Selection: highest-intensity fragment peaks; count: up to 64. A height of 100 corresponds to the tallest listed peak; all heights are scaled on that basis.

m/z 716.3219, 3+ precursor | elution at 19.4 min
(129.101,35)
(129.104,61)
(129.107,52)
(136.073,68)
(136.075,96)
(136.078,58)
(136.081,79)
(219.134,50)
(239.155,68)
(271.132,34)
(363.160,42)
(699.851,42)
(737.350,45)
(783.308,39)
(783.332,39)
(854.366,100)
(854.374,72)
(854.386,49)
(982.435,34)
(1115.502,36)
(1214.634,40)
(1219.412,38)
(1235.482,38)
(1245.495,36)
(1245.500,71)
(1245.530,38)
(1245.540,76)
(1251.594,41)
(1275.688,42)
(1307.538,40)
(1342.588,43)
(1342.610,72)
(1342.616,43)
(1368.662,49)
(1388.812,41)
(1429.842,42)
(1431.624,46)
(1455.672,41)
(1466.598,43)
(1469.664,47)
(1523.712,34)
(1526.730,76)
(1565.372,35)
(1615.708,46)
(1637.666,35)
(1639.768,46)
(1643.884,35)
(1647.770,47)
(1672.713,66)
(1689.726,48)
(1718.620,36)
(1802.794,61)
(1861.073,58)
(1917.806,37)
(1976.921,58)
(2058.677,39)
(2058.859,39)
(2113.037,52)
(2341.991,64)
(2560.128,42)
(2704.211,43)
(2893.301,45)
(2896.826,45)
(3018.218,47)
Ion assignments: b7 783.332 | b8 854.374 | b11 1245.540 | b12 1342.610 | b13 1455.672 | b14 1526.730 | b16 1802.794 | imm. Y 136.075
Suggested sequence: SRHGSEEAYIDPIAM(+15.99)EYY 0.90
Molecular formula: C94H135N23O33S
Theoretical neutral mass: 2145.9313 Da
Bonds covered: 7 of 17
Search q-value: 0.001
Observed mass: 2145.944 Da

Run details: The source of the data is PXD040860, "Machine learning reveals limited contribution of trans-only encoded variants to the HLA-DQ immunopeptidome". Taxonomy: Homo sapiens. Conditions of this sample: run type: fraction series; strain: IHW09061; material: HLA-homozygous B lymphoblastoid cells; medium: RPMI with 15% fetal bovine serum and sodium pyruvate; extract: HLA-DQ-bound peptides (SPVL3 antibody affinity eluate); fraction: RP-HPLC fraction 24. Undigested sample; no protease applied. The mass spectrometer was TripleTOF 5600.